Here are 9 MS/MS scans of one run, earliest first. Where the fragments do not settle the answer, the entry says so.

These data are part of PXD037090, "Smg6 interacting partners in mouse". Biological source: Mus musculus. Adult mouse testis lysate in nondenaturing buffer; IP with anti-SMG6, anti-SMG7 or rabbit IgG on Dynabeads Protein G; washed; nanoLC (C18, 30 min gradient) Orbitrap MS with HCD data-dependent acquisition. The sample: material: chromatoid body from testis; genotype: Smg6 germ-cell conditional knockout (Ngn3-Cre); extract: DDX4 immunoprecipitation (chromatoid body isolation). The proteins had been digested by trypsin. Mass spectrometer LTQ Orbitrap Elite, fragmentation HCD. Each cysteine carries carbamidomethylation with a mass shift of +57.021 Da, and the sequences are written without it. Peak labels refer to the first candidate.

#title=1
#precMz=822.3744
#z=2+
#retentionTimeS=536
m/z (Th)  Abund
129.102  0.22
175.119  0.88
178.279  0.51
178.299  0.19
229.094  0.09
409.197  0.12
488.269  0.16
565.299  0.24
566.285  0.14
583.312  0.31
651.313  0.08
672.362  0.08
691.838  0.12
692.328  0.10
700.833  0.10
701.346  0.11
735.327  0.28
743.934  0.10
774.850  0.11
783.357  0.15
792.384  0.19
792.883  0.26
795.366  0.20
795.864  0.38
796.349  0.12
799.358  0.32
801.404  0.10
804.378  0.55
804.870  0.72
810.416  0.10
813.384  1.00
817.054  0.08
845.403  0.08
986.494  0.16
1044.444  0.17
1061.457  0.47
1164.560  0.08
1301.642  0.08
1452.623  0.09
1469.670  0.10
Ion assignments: 813.384 parent-H2O++ | 175.119 y1 | 1061.457 b8 | 799.358 b6 | 583.312 y4 | 735.327 b11++ | 565.299 y4-H2O | 1044.444 b8-NH3 | 566.285 y4-NH3 | 691.838 y10-H2O++ | 409.197 int(DHR) | 692.328 y10-NH3++ | 700.833 y10++ | 1452.623 b11-NH3 | 845.403 y6
Ranked matches: {"QDRFHDFDHRDR": "highly likely, 90%"}

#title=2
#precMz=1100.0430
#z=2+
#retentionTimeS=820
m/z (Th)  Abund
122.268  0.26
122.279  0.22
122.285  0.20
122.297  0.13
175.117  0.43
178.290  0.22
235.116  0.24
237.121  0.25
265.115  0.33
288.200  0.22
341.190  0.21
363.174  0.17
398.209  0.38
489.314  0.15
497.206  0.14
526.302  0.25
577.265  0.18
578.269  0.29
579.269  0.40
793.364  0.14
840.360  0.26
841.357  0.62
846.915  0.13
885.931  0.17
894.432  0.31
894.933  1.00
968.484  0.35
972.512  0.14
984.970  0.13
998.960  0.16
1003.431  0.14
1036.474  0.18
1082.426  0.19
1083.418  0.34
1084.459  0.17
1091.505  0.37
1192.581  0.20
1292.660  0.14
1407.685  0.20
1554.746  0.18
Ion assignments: 398.209 y4 | 1091.505 parent-NH3++ | 265.115 b2 | 894.432 y17++ | 526.302 y5 | 237.121 a2 | 341.190 y3 | 885.931 y17-NH3++ | 793.364 b6
Ranked matches: {"TYFPHFDVSHGSAQVKGHGK": "highly likely, 90%"}

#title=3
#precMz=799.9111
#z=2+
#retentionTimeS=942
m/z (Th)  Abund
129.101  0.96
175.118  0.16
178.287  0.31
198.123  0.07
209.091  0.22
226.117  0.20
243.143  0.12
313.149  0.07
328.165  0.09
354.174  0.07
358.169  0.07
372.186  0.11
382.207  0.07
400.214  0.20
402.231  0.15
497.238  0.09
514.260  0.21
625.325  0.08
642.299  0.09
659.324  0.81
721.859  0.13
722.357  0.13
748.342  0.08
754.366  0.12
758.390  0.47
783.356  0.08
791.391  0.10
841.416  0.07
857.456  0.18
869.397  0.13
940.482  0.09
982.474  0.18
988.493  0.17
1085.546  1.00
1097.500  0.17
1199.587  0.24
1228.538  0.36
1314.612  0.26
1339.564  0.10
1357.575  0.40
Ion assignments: 1085.546 y9 | 129.101 a2 | 659.324 y5 | 758.390 y6 | 1314.612 y11 | 1199.587 y10 | 514.260 b5 | 400.214 b4 | 857.456 y7 | 988.493 y8 | 175.118 y1 | 722.357 y12++ M+1 | 721.859 y12++ | 791.391 parent-NH3++ | 940.482 b9 | 642.299 y5-NH3 | 328.165 int(PMV) | 358.169 int(KDN) | 382.207 b4-H2O | 841.416 b8
Ranked matches: {"GVKDNPMVVPLCNR": "almost certain, 99%"}

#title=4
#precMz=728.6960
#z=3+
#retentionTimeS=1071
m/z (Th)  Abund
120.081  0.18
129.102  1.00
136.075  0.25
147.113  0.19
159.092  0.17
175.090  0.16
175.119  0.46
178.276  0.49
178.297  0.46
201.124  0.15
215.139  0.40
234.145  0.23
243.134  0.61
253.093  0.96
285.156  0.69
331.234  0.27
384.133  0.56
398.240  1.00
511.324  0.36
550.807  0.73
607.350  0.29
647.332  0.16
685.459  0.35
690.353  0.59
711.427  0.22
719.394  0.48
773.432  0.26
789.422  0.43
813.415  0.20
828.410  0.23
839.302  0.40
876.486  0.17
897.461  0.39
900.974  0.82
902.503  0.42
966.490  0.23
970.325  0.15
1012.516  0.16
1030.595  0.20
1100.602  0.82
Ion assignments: 253.093 b2 | 900.974 y17++ | 285.156 int(GQV) | 690.353 y7 | 384.133 b3 | 175.119 y1 | 789.422 y8 | 902.503 y9 | 966.490 y18++ | 1030.595 y10
Ranked matches: {"DHMPSQDETLKLVGGQVSSR": "highly likely, 90%"}

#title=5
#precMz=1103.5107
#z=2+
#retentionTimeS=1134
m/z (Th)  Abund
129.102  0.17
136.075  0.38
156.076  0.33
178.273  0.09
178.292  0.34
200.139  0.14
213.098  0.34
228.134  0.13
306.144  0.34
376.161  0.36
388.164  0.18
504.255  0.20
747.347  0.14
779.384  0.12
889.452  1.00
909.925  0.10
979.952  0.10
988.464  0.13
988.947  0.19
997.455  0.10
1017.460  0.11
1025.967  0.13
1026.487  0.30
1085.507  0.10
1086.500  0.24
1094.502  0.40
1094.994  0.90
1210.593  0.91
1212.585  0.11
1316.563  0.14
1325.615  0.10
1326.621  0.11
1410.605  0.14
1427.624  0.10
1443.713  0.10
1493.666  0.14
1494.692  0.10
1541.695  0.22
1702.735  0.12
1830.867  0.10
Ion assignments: 1094.994 parent-NH3++ | 1094.502 y8 | 136.075 immonium Y | 376.161 y3 | 213.098 y2 | 156.076 y1 | 504.255 y4 | 988.947 b15-NH3++ | 388.164 b3 | 200.139 a2 | 1410.605 b11-NH3 | 1493.666 y11 | 747.347 y11++ | 1025.967 b16++ | 988.464 b15-H2O++ | 228.134 b2 | 779.384 y6 | 1702.735 b13 | 1017.460 b16-NH3++ | 1830.867 b14 | 1427.624 b11 | 997.455 b15++ | 909.925 y14++
Ranked matches: {"QVCPLDNREWEFQKYGH": "almost certain, 99%"}

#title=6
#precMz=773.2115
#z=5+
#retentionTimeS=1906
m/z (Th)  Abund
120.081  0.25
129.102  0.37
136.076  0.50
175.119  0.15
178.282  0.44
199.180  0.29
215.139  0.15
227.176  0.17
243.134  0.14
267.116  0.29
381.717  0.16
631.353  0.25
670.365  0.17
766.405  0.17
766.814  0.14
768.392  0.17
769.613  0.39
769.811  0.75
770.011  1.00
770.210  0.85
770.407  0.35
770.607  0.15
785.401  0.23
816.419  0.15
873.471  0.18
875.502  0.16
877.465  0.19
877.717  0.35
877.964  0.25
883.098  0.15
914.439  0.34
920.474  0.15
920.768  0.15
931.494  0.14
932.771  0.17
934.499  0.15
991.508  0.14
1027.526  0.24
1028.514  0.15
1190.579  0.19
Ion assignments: 770.011 parent-NH3^5 M+1 | 770.210 parent-NH3^5 M+2 | 769.811 parent-NH3^5 | 136.076 immonium Y | 769.613 parent-H2O^5 | 770.407 parent-NH3^5 M+3 | 914.439 y8 | 1027.526 y9 | 785.401 y7 | 1190.579 y10 | 670.365 y6 | 381.717 b8-NH3++ | 875.502 b9-NH3 | 175.119 y1 | 883.098 y23+++ | 1028.514 y27+++
Ranked matches: {"QGGLGPIRIPLLSDLNHQISKDYGVYLEDSGHTLR": "about even, 60%", "another sequence or form": "about even, 40%"}

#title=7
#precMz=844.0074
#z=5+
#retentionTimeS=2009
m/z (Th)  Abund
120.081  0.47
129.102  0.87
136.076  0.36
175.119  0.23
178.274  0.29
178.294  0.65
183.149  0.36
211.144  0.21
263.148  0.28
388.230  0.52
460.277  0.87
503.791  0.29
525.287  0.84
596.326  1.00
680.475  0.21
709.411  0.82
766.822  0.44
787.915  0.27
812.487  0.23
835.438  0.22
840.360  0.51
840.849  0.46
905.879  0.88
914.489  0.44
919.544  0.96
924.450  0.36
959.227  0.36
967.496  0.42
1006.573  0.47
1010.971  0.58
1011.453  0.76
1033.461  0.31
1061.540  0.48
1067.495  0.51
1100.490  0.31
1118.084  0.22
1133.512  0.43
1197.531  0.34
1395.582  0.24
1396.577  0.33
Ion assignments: 596.326 y6 | 919.544 y9 | 905.879 b15++ | 460.277 y9++ | 525.287 y5 | 709.411 y7 | 388.230 y4 | 840.360 b14++ | 1067.495 b18++ | 1006.573 y10 | 120.081 immonium F | 766.822 b13++ | 967.496 y18-H2O++ | 136.076 immonium Y | 183.149 int(PI-CO) | 1197.531 b20++ | 1396.577 b12 M+1 | 503.791 y10++ | 263.148 y5++ | 1395.582 b12 | 175.119 y1 | 211.144 int(PI)
Ranked matches: {"NYRGDVDMSEVEHFMPILMEKEEEGMLSPILAHGGVR": "highly likely, 90%"}

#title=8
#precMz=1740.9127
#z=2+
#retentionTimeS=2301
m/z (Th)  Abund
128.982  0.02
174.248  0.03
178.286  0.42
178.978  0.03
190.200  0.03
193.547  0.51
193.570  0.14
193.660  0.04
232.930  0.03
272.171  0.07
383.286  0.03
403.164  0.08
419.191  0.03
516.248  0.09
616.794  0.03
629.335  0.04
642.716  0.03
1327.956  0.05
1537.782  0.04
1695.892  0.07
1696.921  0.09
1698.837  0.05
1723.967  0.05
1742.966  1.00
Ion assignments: 516.248 b4 | 403.164 b3 | 1695.892 y15 | 272.171 y2 | 629.335 b5
Ranked matches: {"ICELLPEAAINDVYLAPLLQCLIEGLSAEPR": "about even, 60%", "another sequence or form": "about even, 40%"}

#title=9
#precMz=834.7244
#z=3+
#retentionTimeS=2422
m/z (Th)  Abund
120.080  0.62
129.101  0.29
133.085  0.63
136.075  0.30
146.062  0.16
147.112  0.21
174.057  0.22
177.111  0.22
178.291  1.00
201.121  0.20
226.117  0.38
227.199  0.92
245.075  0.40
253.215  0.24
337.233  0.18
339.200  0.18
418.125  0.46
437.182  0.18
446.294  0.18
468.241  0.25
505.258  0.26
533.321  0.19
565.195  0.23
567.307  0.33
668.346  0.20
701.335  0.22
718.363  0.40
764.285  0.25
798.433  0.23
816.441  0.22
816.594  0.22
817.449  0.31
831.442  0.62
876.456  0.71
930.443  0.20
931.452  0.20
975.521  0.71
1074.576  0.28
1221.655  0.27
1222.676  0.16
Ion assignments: 876.456 y8 | 975.521 y9 | 120.080 immonium F | 418.125 b3 | 129.101 y1-H2O | 1074.576 y10 | 1221.655 y11 | 764.285 b6 | 565.195 b4 | 174.057 b1 | 147.112 y1 | 533.321 y5 | 446.294 y4 | 146.062 a1
Ranked matches: {"(ac)-MEDFQASEETAFVVDEVSSIVK": "highly likely, 90%"}